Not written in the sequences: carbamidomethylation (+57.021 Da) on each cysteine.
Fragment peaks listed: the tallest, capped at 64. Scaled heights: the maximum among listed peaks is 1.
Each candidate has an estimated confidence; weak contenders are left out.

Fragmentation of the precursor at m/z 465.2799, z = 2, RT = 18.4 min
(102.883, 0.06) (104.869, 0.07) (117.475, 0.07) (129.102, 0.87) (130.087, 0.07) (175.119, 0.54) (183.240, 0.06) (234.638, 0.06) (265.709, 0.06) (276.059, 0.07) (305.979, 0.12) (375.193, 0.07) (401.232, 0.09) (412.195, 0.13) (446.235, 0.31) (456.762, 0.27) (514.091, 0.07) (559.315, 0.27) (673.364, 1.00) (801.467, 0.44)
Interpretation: KKNIAAER (prob. 0.99)
Formula: C39H72N14O12; Theoretical neutral mass: 928.5454 Da; Precursor mass error: -0.2 ppm; Share of listed intensity explained: 64%; Bond coverage: 6 of 7; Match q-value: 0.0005; Precursor neutral mass: 928.545 Da; Order not fixed by the main ion series: A6-E7
Fragment annotation:
(102.883, 0.06) [?] (104.869, 0.07) [?] (117.475, 0.07) [?] (129.102, 0.87) [?] (130.087, 0.07) [?] (175.119, 0.54) [y1] (183.240, 0.06) [?] (234.638, 0.06) [?] (265.709, 0.06) [?] (276.059, 0.07) [?] (305.979, 0.12) [?] (375.193, 0.07) [y3] (401.232, 0.09) [y7^2] (412.195, 0.13) [?] (446.235, 0.31) [y4] (456.762, 0.27) [p-NH3^2] (514.091, 0.07) [?] (559.315, 0.27) [y5] (673.364, 1.00) [y6] (801.467, 0.44) [y7]

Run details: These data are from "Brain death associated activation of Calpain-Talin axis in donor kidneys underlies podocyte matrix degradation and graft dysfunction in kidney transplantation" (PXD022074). The sample comes from Homo sapiens. Conditions of this sample: run type: fraction series; material: kidney cortex biopsy, pooled; fraction: gel slice 06. Digestion protease: trypsin. Source instrument: Q Exactive HF.